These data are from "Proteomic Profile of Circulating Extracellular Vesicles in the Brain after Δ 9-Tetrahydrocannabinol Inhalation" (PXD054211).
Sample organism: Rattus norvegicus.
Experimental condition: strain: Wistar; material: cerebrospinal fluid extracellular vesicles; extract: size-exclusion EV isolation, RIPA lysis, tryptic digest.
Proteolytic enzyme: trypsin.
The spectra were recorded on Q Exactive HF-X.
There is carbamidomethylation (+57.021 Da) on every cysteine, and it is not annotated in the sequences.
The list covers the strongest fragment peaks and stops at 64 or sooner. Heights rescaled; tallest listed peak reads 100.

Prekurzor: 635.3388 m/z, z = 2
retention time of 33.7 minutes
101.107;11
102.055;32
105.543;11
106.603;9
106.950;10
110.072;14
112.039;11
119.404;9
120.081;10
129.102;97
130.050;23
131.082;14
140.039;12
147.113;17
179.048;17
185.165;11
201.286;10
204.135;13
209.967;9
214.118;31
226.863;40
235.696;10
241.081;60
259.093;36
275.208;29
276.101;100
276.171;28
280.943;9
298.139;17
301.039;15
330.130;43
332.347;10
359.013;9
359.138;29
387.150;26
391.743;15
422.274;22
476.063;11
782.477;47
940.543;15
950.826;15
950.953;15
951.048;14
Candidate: (+42.01)-SEAGTPEAPIKK (confidence 99%)
Mods: acetylation on the N-terminus | Chemical formula: C55H92N14O20 | Precursor error: +1.4 ppm | Bond coverage: 7 of 11 | From protein: Musculoskeletal embryonic nuclear protein 1 (Mustn1, Q80XX4) | Protein's organism: Rattus norvegicus | Precursor neutral mass: 1268.663 Da
Matched peaks:
101.107;11 immonium K
102.055;32 a1
105.543;11 unknown
106.603;9 unknown
106.950;10 unknown
110.072;14 unknown
112.039;11 unknown
119.404;9 unknown
120.081;10 unknown
129.102;97 y1-H2O
130.050;23 b1
131.082;14 unknown
140.039;12 unknown
147.113;17 y1
179.048;17 unknown
185.165;11 unknown
201.286;10 unknown
204.135;13 unknown
209.967;9 unknown
214.118;31 unknown
226.863;40 unknown
235.696;10 unknown
241.081;60 b2-H2O
259.093;36 b2
275.208;29 y2
276.101;100 unknown
276.171;28 unknown
280.943;9 unknown
298.139;17 internal-PEA
301.039;15 unknown
330.130;43 b3
332.347;10 unknown
359.013;9 unknown
359.138;29 unknown
387.150;26 b4
391.743;15 y7²⁺
422.274;22 unknown
476.063;11 unknown
782.477;47 y7
940.543;15 y9
950.826;15 unknown
950.953;15 unknown
951.048;14 unknown